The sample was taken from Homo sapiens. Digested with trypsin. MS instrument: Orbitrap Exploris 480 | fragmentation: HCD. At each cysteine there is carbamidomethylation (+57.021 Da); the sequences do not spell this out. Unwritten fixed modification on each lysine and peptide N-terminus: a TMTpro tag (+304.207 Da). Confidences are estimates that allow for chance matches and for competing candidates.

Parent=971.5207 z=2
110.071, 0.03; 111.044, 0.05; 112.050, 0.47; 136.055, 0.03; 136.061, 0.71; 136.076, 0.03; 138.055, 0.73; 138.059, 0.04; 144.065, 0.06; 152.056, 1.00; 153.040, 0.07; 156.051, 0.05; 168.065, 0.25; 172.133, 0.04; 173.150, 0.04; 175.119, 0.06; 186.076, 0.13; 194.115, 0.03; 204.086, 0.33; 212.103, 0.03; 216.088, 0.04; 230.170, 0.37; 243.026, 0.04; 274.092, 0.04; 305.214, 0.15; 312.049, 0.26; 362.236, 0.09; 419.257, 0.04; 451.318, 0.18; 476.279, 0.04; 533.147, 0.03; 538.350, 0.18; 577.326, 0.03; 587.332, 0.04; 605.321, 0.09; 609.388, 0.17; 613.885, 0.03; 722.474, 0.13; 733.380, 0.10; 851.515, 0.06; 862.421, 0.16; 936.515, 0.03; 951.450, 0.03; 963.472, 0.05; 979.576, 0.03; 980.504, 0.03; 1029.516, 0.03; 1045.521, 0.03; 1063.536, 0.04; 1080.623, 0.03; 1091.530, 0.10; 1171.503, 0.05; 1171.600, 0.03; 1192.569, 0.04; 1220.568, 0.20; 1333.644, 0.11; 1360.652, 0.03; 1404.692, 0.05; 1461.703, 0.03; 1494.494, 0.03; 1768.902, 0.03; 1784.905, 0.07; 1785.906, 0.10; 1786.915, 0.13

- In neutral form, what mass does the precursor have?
  Computed: 1941.027 Da. Method: (m/z − 1.00728) × 2.

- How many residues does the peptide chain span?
  13 residues long.

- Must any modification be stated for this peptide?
  No, there is none to report.

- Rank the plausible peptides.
  GGGEQETQELASK (prob. 0.99)

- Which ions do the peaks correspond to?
  305.214,tag ion
362.236,b1+
419.257,b2+
451.318,y1+
476.279,b3+
538.350,y2+
577.326,a4+
605.321,b4+
609.388,y3+
722.474,y4+
733.380,b5+
851.515,y5+
862.421,b6+
963.472,b7+
979.576,y6+
1063.536,a8+
1080.623,y7+
1091.530,b8+
1192.569,a9+
1220.568,b9+
1333.644,b10+
1404.692,b11+

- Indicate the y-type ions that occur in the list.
  y1, y2, y3, y4, y5, y6 and y7.

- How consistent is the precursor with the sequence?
  A theoretical m/z of 971.5223 puts the error at -1.6 ppm.